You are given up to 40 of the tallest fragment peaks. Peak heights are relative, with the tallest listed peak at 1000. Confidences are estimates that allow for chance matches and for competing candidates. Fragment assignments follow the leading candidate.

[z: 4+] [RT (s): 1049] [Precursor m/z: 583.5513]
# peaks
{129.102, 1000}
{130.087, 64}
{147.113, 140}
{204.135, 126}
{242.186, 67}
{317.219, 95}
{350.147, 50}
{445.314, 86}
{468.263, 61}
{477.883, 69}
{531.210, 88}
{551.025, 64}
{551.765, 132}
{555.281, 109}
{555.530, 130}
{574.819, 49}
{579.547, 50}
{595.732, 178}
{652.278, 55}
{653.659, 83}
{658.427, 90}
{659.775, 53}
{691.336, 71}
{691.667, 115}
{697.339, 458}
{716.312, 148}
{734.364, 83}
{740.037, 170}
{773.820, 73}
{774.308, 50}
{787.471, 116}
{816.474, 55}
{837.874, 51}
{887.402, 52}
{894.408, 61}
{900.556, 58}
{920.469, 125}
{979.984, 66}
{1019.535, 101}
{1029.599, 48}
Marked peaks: y1-H2O = 129.102; y1-NH3 = 130.087; y1 = 147.113; y2 = 204.135; b2 = 242.186; y3 = 317.219; y4 = 445.314; b11 3+ = 477.883; y18 4+ = 555.281; y18 4+ M+1 = 555.530; y16 3+ = 653.659; y6 = 658.427; y17 3+ = 697.339; y18 3+ = 740.037; y7 = 787.471; b14 2+ = 894.408; y8 = 900.556; y16 2+ = 979.984; y9 = 1029.599
Proposed peptide: IKMDYDRNHEEIENVKIGK (99%)
Modifications: none
Molecular formula: C100H163N29O33S
Calculated mass: 2330.1689 Da
Precursor mass error: +3.1 ppm
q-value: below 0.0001
Protein match: Methanogenesis marker protein 7 (MMP0421, Q6M050)
Location: 251-269
Neutral mass: 2330.176 Da
Order not fixed by the main ion series: D4-E10

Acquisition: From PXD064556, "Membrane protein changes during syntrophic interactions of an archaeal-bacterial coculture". Species listed for the study: Nitratidesulfovibrio vulgaris str. Hildenborough and Methanococcus maripaludis S2. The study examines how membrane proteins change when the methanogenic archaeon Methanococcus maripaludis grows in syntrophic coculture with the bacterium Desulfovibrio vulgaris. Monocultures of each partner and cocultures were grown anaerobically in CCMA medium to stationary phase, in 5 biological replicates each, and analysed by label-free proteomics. Recorded for this sample: treatment: monoculture; material: whole cells; medium: CCMA medium, anaerobic, 37 °C; time: stationary phase. Proteins were digested with trypsin. MS2 spectra: HCD, acquired on Orbitrap Exploris 480.